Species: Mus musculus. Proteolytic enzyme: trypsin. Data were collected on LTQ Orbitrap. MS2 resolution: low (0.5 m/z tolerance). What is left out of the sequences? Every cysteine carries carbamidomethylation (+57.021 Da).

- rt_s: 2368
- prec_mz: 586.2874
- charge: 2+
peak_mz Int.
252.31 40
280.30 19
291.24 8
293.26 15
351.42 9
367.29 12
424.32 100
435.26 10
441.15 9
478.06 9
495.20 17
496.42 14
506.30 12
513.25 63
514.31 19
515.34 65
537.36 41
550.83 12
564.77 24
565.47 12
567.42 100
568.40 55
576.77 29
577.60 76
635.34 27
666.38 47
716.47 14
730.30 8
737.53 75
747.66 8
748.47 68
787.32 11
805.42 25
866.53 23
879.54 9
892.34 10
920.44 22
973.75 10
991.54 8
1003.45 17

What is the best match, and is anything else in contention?
AAYEAELGDAR[Label:13C(6)] - 0.99

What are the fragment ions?
252.31 → y2
367.29 → y3
424.32 → y4
435.26 → b4
506.30 → b5
515.34 → y9 2+
537.36 → y5
550.83 → y10 2+
577.60 → precursor-H2O 2+
635.34 → b6
666.38 → y6
730.30 → b7-H2O
737.53 → y7
748.47 → b7
805.42 → b8
866.53 → y8
920.44 → b9
991.54 → b10

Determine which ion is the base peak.
The peak at m/z 424.32 is the ion y4, which here means the last 4 residues (GDAR), charge 1+.

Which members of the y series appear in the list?
y2, y3, y4, y5, y6, y7, y8, y9 and y10.